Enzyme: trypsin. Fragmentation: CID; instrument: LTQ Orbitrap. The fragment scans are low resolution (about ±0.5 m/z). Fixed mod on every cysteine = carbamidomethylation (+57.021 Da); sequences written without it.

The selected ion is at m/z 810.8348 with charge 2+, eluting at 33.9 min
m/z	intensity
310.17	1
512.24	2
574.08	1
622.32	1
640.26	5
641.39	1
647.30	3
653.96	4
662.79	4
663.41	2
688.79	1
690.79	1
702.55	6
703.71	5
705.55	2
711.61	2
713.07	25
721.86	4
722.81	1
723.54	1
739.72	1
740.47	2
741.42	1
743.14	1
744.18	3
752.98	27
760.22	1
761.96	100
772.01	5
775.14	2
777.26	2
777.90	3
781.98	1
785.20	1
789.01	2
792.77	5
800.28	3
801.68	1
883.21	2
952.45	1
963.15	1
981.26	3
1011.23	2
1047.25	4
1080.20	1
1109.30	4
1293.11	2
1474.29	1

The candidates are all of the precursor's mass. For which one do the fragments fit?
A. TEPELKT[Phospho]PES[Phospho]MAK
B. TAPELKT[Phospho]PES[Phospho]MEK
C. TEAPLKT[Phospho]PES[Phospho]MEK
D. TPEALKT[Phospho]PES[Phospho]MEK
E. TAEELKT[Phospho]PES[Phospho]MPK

Answer: D

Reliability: almost certain, 99%
Ions assigned:
y6 800.28
y7 +T[Phospho] 981.26
y8 +K 1109.30
y10²⁺ +AL 647.30
b6 640.26
b9 +T[Phospho]PE 1047.25
y7-H3PO4 883.21
y11-H3PO4²⁺ 662.79
prec-H3PO4²⁺ 761.96
b6 iso1 641.39